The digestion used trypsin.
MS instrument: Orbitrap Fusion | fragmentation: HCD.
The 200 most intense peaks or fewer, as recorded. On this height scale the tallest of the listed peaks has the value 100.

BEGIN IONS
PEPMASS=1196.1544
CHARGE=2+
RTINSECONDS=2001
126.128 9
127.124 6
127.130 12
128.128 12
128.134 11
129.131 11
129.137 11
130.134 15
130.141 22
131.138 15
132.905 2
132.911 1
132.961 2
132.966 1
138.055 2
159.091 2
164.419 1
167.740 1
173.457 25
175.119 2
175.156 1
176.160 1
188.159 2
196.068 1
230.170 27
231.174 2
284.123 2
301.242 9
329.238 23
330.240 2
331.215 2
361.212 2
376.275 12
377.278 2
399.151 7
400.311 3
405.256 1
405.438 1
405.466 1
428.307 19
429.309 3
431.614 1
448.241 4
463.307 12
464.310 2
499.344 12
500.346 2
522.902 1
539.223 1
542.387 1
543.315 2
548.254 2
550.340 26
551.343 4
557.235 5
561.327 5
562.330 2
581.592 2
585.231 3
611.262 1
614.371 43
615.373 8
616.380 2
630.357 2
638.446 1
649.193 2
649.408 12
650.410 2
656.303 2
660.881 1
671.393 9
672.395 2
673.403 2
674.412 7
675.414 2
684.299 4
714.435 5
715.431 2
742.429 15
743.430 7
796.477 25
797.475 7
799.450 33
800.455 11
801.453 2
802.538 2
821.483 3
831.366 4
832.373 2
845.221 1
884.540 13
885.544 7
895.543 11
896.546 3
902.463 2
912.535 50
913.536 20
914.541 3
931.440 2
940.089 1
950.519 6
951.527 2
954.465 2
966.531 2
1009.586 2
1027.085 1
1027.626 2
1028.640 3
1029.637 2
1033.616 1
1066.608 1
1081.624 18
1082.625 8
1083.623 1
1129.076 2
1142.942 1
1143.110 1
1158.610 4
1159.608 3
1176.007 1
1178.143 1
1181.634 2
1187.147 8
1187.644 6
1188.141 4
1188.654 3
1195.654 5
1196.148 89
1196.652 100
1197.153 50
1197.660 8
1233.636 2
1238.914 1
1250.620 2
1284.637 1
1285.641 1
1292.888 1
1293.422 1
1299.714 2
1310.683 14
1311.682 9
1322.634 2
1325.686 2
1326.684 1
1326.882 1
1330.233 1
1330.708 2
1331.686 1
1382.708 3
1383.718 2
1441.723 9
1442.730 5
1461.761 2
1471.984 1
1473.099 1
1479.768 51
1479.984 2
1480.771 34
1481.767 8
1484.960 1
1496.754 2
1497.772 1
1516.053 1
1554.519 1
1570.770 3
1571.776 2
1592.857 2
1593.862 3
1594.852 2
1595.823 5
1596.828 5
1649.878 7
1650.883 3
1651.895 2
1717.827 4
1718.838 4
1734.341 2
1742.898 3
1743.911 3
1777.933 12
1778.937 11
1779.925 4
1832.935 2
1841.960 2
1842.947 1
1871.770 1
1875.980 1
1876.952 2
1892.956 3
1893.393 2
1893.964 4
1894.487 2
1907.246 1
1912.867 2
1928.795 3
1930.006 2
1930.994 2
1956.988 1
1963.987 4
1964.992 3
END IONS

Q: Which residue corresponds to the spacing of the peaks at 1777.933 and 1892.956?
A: The observed gap, 115.023, agrees with the residue mass of aspartate (D), 115.027.

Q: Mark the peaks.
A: 376.28 y1 +K(tmt), 463.31 y2 +S, 550.34 y3 +S, 649.41 y4 +V, 796.48 y5 +F, 895.54 y6 +V, 1081.62 y7 +W, 1325.69 y9 +ED, 1382.71 y10 +G, 1479.77 y11 +P, 1592.86 y12 +L, 1649.88 y13 +G, 1777.93 y15 +GA, 1892.96 y16 +D, 1963.99 y17 +A, 329.24 b1 +(tmt)-V, 428.31 b2 +V, 499.34 b3 +A, 614.37 b4 +D, 671.39 b5 +G, 742.43 b6 +A, 799.45 b7 +G, 912.54 b8 +L, 1009.59 b9 +P, 1066.61 b10 +G, 1310.68 b12 +ED, 1496.75 b13 +W, 1595.82 b14 +V, 1742.90 b15 +F, 1841.96 b16 +V, 1461.76 y11-H2O, 301.24 a1, 400.31 a2, 714.44 a6, 884.54 a8, 1187.15 precursor-H2O^2+, 1196.15 precursor^2+, 284.12 PGE internal, 399.15 PGED internal, 548.25 DWVF internal, 585.23 PGEDW internal, 684.30 PGEDWV internal, 159.09 immonium W, 230.17 tag ion, 126.13 tag reporter, 127.12 tag reporter, 127.13 tag reporter, 128.13 tag reporter, 128.13 tag reporter, 129.13 tag reporter, 129.14 tag reporter, 130.13 tag reporter, 130.14 tag reporter, 131.14 tag reporter, 231.17 tag ion iso1, 330.24 b1 iso1, 377.28 y1 iso1, 429.31 b2 iso1, 464.31 y2 iso1, 500.35 b3 iso1, 551.34 y3 iso1, 615.37 b4 iso1, 616.38 b4 iso2, 650.41 y4 iso1, 672.40 b5 iso1, 743.43 b6 iso1, 797.48 y5 iso1, 800.46 b7 iso1, 801.45 b7 iso2, 885.54 a8 iso1, 896.55 y6 iso1, 913.54 b8 iso1, 914.54 b8 iso2, 1082.63 y7 iso1, 1083.62 y7 iso2, 1187.64 precursor-H2O^2+ iso1, 1188.14 precursor-H2O^2+ iso2, 1196.65 precursor^2+ iso1, 1197.15 precursor^2+ iso2, 1197.66 precursor^2+ iso3, 1311.68 b12 iso1, 1326.68 y9 iso1, 1383.72 y10 iso1, 1480.77 y11 iso1, 1481.77 y11 iso2, 1593.86 y12 iso1, 1594.85 y12 iso2, 1596.83 b14 iso1, 1650.88 y13 iso1, 1651.90 y13 iso2, 1743.91 b15 iso1, 1778.94 y15 iso1, 1779.93 y15 iso2, 1893.96 y16 iso1, 1964.99 y17 iso1

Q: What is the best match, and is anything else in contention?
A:
1. (tmt)-VVADGAGLPGEDWVFVSSK(tmt) [99%]

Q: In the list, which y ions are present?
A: y1, y2, y3, y4, y5, y6, y7, y9, y10, y11, y12, y13, y15, y16 and y17.